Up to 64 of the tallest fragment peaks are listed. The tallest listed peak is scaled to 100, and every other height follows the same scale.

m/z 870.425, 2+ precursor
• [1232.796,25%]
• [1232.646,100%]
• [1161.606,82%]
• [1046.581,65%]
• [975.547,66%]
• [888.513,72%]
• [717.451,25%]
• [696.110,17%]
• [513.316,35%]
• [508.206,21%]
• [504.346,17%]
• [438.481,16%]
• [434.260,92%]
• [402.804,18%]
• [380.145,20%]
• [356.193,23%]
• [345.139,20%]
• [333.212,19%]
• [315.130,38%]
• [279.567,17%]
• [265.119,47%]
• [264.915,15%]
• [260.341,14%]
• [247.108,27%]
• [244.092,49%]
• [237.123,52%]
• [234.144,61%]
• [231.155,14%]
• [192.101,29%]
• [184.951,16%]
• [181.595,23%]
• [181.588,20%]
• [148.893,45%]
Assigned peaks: y2 +SK (234.144) | y3 +V (333.212) | y4 +T (434.260) | y6 +K[Propionyl]V (717.451) | y8 +GN (888.513) | y9 +S (975.547) | y10 +A (1046.581) | y11 +D (1161.606) | y12 +A (1232.646) | b2 +YT (265.119) | b3 +D (380.145) | b4 +Q (508.206) | b2-H2O (247.108) | a2 (237.123) | int(DQ) (244.092) | int(DQA) (315.130) | int(TDQ) (345.139) | int(GNK[Propionyl]) (356.193)
Best candidate: YTDQADASGNK[Propionyl]VTVSK
P(correct): 90%
Modified residues: propionylation on K11; Monoisotopic mass: 1738.8374 Da; Share of listed intensity explained: 73%; Backbone bonds with an ion: 11 of 15; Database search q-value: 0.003; Source protein: Uncharacterized protein (NVIE_016740, A0A060HS03); Location: 942-957; Precursor neutral mass: 1738.835 Da; Order not shown by the fragments: Y1-T2, G9-N10, K11-V12, S15-K16

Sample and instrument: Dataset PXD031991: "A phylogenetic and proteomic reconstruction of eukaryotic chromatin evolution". Recorded for this sample: organism: Acanthamoeba castellanii; extract: acid-extracted histones. Protease for the digest: trypsin. Instrument: Orbitrap Fusion Lumos; fragmentation: HCD.